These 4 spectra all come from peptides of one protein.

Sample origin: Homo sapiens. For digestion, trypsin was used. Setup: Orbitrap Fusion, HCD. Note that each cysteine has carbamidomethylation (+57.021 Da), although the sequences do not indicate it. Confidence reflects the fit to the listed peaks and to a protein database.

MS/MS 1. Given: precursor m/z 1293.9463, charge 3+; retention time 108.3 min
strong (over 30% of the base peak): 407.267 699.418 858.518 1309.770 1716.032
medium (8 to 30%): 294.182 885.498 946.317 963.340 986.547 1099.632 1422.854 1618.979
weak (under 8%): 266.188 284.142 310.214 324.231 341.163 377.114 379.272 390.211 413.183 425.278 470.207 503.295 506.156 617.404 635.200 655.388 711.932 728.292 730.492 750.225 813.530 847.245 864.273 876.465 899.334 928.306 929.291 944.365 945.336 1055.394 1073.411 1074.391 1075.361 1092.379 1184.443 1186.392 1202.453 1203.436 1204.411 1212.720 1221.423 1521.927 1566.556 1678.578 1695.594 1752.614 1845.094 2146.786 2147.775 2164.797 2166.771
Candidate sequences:
- DNM[Oxidation]EEDNVEESEEEGPWEPPVLPILTWPVLQSR (prob. 99%)
Assigned peaks: int PW at 284.142 | int PPV at 294.182 | int PVL at 310.214 | int LPI at 324.231 | int GPW at 341.163 | b3 at 377.114 | y3 at 390.211 | int PPVL at 407.267 | int PWE at 413.183 | int PILT at 425.278 | int EGPW at 470.207 | y4 at 503.295 | b4 at 506.156 | int PPVLPI at 617.404 | b5 at 635.200 | y11 2+ at 655.388 | y6 at 699.418 | y12 2+ at 711.932 | b6 at 750.225 | b7-NH3 at 847.245 | y15 2+ at 858.518 | b7 at 864.273 | y7 at 885.498 | b8-H2O at 945.336 | b8-NH3 at 946.317 | b8 at 963.340 | y8 at 986.547 | b9-NH3 at 1075.361 | b9 at 1092.379 | y9 at 1099.632 | b10-NH3 at 1204.411 | y10 at 1212.720 | b10 at 1221.423 | y11 at 1309.770 | y12 at 1422.854 | y13 at 1521.927 | b13 at 1566.556 | y14 at 1618.979 | b14-NH3 at 1678.578 | b14 at 1695.594 | y15 at 1716.032 | b15 at 1752.614 | b18-H2O at 2146.786 | b18-NH3 at 2147.775 | b18 at 2164.797

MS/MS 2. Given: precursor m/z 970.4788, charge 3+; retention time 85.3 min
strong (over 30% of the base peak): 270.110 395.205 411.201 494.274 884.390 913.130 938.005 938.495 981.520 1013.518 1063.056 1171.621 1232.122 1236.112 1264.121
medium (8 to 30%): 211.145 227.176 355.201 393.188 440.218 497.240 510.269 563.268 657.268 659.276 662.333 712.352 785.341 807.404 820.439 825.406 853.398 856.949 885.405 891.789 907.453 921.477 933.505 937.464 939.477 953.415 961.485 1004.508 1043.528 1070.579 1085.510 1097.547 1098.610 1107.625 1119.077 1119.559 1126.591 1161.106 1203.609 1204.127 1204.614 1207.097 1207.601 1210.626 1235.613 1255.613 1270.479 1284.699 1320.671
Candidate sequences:
- GDPLGGCQVSPEGYAHLTHLLM[Oxidation]GLASGR (prob. 99%)
Assigned peaks: b3 at 270.110 | b5 at 440.218 | b6 at 497.240 | b7 at 657.268 | b8 at 785.341 | y8 at 820.439 | y16 2+ at 856.949 | b9 at 884.390 | y26 3+ at 913.130 | y17 2+ at 921.477 | y9 at 933.505 | b10-H2O at 953.415 | y18-NH3 2+ at 961.485 | y19-CH4SO 2+ at 981.520 | y19-H2O 2+ at 1004.508 | y19 2+ at 1013.518 | y20 2+ at 1063.056 | y10 at 1070.579 | y11 at 1171.621 | y23-CH4SO 2+ at 1203.609 | y22 2+ at 1207.097 | y22 2+ isotope at 1207.601 | y24-CH4SO 2+ at 1232.122 | y23 2+ at 1235.613 | y23 2+ isotope at 1236.112 | y24-NH3 2+ at 1255.613 | y24 2+ at 1264.121 | y12 at 1284.699 | y25 2+ at 1320.671

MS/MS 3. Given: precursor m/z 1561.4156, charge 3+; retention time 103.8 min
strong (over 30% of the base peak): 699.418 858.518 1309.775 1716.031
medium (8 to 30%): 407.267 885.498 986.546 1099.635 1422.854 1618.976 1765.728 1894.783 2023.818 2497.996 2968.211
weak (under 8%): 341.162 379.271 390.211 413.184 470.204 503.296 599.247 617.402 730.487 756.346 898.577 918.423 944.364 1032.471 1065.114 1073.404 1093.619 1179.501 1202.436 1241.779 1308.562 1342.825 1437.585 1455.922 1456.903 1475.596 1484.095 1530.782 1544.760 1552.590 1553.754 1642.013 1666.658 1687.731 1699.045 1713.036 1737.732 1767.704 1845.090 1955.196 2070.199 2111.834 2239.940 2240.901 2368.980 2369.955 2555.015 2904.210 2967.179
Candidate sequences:
- STETVERDNM[Oxidation]EEDNVEESEEEGPWEPPVLPILTWPVLQSR (prob. 99%)
Assigned peaks: int GPW at 341.162 | y3 at 390.211 | int PPVL at 407.267 | int PWE at 413.184 | int EGPW at 470.204 | y4 at 503.296 | int PPVLPI at 617.402 | y6 at 699.418 | y15 2+ at 858.518 | y7 at 885.498 | b8 at 918.423 | y8 at 986.546 | b9 at 1032.471 | y9 at 1099.635 | b10 at 1179.501 | y11 at 1309.775 | y12 at 1422.854 | b12 at 1437.585 | b25-NH3 2+ at 1475.596 | b25 2+ at 1484.095 | y14 at 1618.976 | b14 at 1666.658 | y15 at 1716.031 | a15 at 1737.732 | b15 at 1765.728 | y16 at 1845.090 | b16 at 1894.783 | b17 at 2023.818 | b21 at 2497.996 | b22 at 2555.015 | b25 at 2967.179

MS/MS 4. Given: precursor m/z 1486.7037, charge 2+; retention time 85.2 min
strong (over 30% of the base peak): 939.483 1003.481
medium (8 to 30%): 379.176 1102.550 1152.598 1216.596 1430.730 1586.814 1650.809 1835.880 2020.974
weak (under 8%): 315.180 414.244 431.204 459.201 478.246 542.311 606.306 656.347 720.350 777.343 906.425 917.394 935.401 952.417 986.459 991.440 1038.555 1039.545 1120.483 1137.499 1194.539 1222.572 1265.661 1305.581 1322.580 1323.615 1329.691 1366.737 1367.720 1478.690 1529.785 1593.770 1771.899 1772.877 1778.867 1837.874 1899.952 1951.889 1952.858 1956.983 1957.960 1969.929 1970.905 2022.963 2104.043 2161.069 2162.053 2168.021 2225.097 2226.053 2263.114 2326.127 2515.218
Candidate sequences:
- ASNWSTTGFGQGQGYTINVPWNQVGM[Oxidation]R (prob. 99%)
Assigned peaks: y3-CH4SO at 315.180 | y3 at 379.176 | a4 at 431.204 | b4 at 459.201 | y4 at 478.246 | y5 at 606.306 | y6-CH4SO at 656.347 | y6 at 720.350 | y7 at 906.425 | b9-NH3 at 935.401 | y8-CH4SO at 939.483 | b9 at 952.417 | y8-NH3 at 986.459 | b10-H2O at 991.440 | y8 at 1003.481 | y9-CH4SO at 1038.555 | y9 at 1102.550 | b11-NH3 at 1120.483 | b11 at 1137.499 | y10-CH4SO at 1152.598 | b12 at 1194.539 | y10 at 1216.596 | b13 at 1322.580 | y11 at 1329.691 | y12-CH4SO at 1366.737 | y12 at 1430.730 | y13-CH4SO at 1529.785 | y14-CH4SO at 1586.814 | y13 at 1593.770 | y14 at 1650.809 | y16-CH4SO at 1771.899 | y15 at 1778.867 | y16 at 1835.880 | y17-CH4SO at 1899.952 | b19-H2O at 1951.889 | b19-NH3 at 1952.858 | y18-CH4SO at 1956.983 | b19 at 1969.929 | y18 at 2020.974 | y19-CH4SO at 2104.043 | y20-CH4SO at 2161.069 | y19 at 2168.021 | y20 at 2225.097 | y21 at 2326.127

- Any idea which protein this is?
  Protein deacetylase HDAC6 (HDAC6, Q9UBN7).

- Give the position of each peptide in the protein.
  ASNWSTTGFGQGQGYTINVPWNQVGMR (289-315), STETVERDNMEEDNVEESEEEGPWEPPVLPILTWPVLQSR (441-480), DNMEEDNVEESEEEGPWEPPVLPILTWPVLQSR (448-480), GDPLGGCQVSPEGYAHLTHLLMGLASGR (746-773).

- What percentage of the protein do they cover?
  95 of 1215 amino acid residues (8%).